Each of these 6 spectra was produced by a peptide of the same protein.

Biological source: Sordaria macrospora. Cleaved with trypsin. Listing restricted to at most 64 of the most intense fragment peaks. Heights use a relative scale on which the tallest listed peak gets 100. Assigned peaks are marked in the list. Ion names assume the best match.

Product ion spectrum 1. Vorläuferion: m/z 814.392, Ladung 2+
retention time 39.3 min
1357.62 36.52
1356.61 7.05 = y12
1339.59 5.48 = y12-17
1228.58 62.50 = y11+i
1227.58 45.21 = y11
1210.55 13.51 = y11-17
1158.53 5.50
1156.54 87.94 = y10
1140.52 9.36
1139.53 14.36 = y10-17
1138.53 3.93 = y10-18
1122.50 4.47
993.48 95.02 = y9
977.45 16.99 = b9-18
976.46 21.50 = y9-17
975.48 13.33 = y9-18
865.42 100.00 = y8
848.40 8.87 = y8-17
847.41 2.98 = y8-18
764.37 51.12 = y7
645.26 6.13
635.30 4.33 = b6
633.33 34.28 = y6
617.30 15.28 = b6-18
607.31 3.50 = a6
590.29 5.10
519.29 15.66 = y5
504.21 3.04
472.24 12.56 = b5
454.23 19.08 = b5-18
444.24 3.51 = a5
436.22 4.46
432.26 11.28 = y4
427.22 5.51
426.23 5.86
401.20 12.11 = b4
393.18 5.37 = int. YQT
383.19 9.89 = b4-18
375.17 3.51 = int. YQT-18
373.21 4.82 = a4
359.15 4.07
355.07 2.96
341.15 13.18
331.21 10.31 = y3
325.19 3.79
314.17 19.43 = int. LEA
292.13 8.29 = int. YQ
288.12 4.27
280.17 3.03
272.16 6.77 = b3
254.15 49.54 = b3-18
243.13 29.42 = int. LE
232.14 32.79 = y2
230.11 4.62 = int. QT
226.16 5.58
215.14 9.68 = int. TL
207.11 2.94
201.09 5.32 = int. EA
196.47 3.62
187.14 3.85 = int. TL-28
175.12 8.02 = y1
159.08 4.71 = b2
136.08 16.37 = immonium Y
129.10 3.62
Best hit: GTLEAYQTMNSTVGR (prob. 0.99)

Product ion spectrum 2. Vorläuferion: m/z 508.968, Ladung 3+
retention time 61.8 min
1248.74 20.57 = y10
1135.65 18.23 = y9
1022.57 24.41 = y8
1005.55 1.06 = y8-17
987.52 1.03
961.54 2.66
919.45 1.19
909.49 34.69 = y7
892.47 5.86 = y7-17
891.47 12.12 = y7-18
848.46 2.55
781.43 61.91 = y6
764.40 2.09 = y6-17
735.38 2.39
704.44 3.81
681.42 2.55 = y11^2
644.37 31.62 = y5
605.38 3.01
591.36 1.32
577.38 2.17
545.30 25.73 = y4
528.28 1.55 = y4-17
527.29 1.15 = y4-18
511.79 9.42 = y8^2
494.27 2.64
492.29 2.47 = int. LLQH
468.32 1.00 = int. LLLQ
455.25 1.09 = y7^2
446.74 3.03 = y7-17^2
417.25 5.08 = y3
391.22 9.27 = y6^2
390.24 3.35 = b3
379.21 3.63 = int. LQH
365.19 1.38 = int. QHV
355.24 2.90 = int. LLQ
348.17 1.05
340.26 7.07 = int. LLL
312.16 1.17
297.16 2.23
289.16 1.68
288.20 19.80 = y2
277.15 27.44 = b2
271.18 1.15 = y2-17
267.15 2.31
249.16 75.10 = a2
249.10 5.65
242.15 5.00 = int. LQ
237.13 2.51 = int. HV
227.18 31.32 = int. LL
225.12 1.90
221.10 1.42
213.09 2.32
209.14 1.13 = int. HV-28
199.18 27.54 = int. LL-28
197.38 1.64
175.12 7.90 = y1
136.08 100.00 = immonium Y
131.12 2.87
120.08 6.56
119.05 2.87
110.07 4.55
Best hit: YLLLLQHVQELR (prob. 0.99)

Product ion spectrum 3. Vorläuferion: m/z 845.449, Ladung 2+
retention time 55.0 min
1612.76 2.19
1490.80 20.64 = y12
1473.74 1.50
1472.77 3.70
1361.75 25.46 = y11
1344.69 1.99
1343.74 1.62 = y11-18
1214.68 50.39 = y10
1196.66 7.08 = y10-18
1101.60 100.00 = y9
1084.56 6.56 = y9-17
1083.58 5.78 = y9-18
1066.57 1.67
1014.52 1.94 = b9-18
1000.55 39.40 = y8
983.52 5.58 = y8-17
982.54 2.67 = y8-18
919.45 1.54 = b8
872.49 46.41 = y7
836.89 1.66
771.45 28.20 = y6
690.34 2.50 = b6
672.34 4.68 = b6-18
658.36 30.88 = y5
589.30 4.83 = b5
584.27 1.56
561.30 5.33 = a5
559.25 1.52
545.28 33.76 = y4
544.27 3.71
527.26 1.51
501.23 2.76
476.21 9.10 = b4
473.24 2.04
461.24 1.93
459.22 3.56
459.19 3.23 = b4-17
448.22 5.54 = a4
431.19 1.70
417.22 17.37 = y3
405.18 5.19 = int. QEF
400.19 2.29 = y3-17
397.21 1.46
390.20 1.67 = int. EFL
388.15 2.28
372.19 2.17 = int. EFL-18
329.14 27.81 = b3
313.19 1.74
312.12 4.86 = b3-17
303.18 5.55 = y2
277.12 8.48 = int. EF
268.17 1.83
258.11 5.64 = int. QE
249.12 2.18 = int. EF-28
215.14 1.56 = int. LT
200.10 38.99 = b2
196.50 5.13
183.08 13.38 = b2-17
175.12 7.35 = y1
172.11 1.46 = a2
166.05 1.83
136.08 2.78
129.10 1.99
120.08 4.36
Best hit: AQEFLTQTLIQNQR (prob. 0.99)

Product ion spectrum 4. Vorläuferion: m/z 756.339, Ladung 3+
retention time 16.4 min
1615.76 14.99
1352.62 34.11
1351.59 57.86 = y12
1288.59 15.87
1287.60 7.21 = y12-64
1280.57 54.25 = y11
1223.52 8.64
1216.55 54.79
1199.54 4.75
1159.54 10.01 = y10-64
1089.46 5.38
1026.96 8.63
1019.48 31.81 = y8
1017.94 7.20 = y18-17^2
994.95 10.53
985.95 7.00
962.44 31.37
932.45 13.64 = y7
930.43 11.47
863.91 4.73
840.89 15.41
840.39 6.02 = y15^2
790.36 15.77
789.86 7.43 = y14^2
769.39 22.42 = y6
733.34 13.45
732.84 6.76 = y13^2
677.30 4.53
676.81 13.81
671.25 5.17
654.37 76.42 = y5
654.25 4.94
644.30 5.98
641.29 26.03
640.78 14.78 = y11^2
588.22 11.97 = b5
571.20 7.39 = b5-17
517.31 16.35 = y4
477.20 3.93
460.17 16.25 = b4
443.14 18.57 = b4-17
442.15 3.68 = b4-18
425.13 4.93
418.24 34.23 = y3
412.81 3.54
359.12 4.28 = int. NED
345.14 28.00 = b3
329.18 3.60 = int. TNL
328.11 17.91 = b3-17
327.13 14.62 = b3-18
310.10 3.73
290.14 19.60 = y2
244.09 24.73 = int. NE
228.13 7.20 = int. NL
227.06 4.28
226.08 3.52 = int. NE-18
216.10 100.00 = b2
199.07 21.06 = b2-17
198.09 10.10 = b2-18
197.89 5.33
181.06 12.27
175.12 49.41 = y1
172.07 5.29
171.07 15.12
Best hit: TNEDQTNLAGGM(ox)SYDHVKDR (prob. 0.99)

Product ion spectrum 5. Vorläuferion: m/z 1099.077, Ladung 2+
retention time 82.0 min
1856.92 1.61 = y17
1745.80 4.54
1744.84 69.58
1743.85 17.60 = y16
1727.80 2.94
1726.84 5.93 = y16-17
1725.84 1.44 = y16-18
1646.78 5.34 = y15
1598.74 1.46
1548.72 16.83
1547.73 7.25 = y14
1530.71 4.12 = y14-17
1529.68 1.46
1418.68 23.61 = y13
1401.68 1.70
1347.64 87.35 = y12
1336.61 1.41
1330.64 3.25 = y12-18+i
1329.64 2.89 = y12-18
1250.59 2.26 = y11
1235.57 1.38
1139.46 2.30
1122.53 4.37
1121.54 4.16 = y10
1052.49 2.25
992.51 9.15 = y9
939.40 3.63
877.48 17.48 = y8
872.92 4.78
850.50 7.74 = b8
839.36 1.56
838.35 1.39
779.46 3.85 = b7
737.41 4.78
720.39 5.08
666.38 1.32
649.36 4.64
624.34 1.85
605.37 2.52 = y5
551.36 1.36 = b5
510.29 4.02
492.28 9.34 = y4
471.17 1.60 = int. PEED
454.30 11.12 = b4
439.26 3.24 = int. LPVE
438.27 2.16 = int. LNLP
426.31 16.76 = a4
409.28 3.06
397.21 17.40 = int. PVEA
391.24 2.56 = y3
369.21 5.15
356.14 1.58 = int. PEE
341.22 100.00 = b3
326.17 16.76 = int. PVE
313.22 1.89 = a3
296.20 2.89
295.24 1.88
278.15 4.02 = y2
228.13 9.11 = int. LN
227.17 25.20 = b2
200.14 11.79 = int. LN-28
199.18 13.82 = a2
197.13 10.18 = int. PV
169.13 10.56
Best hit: LLNLPVEAPEEDGNTLTLMK (prob. 0.99)

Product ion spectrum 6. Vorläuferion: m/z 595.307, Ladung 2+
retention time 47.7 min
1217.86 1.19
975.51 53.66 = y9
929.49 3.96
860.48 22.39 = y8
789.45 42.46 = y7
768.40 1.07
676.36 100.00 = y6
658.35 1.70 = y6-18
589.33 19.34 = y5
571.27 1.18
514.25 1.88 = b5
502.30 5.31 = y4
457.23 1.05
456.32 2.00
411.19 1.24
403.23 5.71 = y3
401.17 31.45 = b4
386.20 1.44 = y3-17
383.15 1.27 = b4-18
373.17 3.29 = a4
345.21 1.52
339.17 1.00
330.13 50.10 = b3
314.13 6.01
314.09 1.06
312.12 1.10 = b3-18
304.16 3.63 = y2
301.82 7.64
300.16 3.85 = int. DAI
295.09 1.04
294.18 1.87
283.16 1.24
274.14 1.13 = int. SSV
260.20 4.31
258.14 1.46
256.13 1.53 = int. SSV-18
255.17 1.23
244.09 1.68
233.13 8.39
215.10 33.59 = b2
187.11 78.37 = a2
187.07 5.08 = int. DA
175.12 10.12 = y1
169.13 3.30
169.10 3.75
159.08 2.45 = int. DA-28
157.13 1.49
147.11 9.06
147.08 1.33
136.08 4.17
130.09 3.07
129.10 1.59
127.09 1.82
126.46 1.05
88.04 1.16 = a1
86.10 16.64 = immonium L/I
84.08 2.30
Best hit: DVDAISSVVER (prob. 0.99)

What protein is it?
RAD50-interacting protein 1 (SMACR_03709, A0A8S9A0Y9).

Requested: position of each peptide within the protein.
YLLLLQHVQELR (113-124), GTLEAYQTMNSTVGR (468-482), TNEDQTNLAGGMSYDHVKDR (540-559), AQEFLTQTLIQNQR (588-601), DVDAISSVVER (694-704), LLNLPVEAPEEDGNTLTLMK (722-741).

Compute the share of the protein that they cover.
The covered part amounts to 92 of 782 residues (12%).